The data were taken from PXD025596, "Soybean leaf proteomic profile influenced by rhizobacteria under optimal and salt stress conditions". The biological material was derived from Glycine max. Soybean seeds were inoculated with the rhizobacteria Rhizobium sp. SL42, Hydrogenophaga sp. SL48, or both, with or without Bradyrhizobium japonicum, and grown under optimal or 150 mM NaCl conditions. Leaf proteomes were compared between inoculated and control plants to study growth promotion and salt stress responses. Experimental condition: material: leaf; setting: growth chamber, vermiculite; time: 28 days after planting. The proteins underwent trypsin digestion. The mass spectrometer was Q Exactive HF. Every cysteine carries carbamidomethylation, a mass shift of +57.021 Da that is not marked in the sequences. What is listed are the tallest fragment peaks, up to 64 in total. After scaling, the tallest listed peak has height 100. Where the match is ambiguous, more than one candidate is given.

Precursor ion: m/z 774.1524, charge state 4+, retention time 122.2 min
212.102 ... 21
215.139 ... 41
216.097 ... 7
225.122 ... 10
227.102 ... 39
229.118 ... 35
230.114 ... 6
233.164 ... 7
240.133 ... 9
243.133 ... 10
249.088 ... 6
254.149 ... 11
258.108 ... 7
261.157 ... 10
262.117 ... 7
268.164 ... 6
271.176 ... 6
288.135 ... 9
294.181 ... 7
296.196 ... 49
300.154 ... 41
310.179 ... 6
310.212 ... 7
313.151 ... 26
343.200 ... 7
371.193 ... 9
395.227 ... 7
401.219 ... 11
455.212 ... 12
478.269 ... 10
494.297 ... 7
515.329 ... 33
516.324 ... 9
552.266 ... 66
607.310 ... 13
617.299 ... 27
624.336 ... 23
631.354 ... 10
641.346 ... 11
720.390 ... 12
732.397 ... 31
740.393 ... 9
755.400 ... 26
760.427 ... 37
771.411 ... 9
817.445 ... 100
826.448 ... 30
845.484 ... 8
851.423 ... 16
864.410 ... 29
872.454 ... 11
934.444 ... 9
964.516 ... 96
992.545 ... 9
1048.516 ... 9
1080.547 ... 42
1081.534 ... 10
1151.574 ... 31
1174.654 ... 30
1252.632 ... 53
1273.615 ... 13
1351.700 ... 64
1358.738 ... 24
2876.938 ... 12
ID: VEAAPVGFTPPELDPNTPSPIFGGSTGGLLR
Conf.: 90%
Runners-up: none
PTMs: none | Theoretical neutral mass: 3092.5819 Da | Precursor mass error: -0.4 ppm | Species: Glycine max
Assignments: int(TGG) at 216.10 | b2 at 229.12 | int(AAP) at 240.13 | int(PVG) at 254.15 | int(FGG) at 262.12 | int(APV) at 268.16 | y2-NH3 at 271.18 | b3 at 300.15 | int(PNT) at 313.15 | y7-H2O++ at 343.20 | b4 at 371.19 | int(PSPI) at 395.23 | int(PVGF) at 401.22 | int(PELD) at 455.21 | y5 at 515.33 | int(PPELD) at 552.27 | b7 at 624.34 | y13++ at 631.35 | y8 at 760.43 | b8 at 771.41 | y9 at 817.45 | b9 at 872.45 | y10 at 964.52 | y12 at 1174.65 | y14 at 1358.74